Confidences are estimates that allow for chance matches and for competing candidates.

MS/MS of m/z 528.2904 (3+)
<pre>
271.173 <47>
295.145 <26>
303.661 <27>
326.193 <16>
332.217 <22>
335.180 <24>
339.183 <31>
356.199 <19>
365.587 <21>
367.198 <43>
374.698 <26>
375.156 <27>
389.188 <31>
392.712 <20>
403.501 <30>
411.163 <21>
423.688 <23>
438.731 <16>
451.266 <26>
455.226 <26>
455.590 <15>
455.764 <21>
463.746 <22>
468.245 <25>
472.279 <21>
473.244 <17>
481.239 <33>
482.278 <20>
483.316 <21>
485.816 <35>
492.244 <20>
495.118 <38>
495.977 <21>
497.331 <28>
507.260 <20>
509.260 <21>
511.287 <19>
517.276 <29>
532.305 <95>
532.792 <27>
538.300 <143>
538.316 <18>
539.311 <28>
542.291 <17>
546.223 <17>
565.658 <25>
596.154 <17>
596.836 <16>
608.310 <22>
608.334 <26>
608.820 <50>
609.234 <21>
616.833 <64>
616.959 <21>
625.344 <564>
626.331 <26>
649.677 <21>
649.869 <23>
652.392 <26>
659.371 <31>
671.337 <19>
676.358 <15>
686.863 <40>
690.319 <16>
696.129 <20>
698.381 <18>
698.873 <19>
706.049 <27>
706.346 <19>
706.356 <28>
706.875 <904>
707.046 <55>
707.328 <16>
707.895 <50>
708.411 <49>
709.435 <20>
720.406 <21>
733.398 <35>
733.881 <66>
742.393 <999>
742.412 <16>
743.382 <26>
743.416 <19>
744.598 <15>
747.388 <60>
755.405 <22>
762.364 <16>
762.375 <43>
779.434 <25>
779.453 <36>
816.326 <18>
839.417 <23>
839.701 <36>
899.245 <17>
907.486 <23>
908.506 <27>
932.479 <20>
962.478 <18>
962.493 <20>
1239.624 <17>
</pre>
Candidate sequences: {"VAYWRQAGLSYIR": 0.99}
Modified residues: none | Error: +4.9 ppm | Intensity explained: 59% | Bonds covered: 10 of 12 | Protein's organism: Mus musculus | Measured neutral mass: 1581.849 Da | Residues the ladder does not order: Y11-R13
Explained peaks: y2-17 = 271.17, y5^2 = 326.19, y3 = 451.27, y9^2 = 532.31, y4 = 538.30, y10-17^2 = 616.83, y10^2 = 625.34, b5 = 676.36, y11^2 = 706.88, y6 = 708.41, y12-18^2 = 733.40, y12-17^2 = 733.88, y12^2 = 742.39, y7 = 779.43, b8 = 932.48

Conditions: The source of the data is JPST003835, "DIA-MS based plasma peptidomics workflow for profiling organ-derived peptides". Source organism: Mus musculus. Recorded for this sample: material: hippocampus; extract: endogenous peptide extract. Peptides analyzed as is, no protease digest. The mass spectrometer was timsTOF HT.